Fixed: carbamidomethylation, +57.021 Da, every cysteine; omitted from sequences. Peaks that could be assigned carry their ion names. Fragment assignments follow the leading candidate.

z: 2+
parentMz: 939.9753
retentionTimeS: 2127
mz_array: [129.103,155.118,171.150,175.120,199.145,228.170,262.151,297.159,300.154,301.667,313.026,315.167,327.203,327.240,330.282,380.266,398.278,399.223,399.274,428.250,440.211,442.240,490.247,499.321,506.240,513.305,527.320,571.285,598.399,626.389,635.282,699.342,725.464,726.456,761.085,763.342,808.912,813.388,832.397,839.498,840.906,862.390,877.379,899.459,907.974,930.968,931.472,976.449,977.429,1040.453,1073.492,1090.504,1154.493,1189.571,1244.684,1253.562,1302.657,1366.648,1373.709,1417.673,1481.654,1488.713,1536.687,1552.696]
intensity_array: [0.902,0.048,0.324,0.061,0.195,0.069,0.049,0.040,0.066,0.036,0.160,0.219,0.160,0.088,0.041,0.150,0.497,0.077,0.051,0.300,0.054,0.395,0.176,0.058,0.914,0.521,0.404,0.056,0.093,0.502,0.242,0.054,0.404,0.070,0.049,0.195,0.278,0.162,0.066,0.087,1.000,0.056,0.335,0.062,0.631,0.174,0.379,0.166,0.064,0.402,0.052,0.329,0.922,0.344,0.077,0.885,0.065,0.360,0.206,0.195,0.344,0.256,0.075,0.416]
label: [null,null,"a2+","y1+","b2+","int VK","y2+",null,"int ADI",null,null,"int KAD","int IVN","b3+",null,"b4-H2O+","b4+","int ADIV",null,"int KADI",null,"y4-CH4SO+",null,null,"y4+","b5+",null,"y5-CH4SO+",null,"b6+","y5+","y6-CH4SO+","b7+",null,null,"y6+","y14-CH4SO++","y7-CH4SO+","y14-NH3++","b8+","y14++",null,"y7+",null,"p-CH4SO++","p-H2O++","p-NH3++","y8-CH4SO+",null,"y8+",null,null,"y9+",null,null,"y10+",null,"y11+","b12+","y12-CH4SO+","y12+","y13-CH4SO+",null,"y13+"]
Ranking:
1. VVKADIVNYNQEPM(ox)SR (99%)
PTMs: oxidation on M14
Precursor mass error: +2.9 ppm
Cleavages seen: 13 of 15
Protein: Ras-related protein Rab-28 (RAB28, P51157)
Position in protein: 193-208
Species: Homo sapiens
Residues the ladder does not order: P13-M14

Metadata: Organism(s): Homo sapiens. The proteins had been digested by trypsin. Fragmentation by HCD.